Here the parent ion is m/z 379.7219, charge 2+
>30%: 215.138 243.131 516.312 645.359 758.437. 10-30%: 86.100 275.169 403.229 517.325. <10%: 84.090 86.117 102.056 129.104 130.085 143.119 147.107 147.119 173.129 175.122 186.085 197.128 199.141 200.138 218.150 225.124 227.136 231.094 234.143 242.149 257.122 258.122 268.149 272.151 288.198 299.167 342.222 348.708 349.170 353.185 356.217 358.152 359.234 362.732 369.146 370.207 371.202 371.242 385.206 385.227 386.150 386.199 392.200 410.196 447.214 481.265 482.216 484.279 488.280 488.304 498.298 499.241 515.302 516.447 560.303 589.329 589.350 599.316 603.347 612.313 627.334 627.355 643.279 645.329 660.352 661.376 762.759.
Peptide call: LELQGAK
Confidence: weak
Alternatives: LEIQGAK, very weak
The sequence fits with Ile and with Leu.
Annotated peaks, taking the likeliest candidate: 102.056 imm. E; 130.085 y1-NH3; 200.138 y2-H2O; 215.138 a2; 218.150 y2; 225.124 b2-H2O; 242.149 int(LQ); 243.131 b2; 257.122 int(QGA); 275.169 y3; 356.217 b3; 370.207 int(LQGA); 386.199 y4-NH3; 403.229 y4; 484.279 b4; 516.312 y5; 627.355 y6-H2O; 645.359 y6; 758.437 precursor

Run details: Sample details: organism: Helicobacter pylori. Proteolysis: trypsin.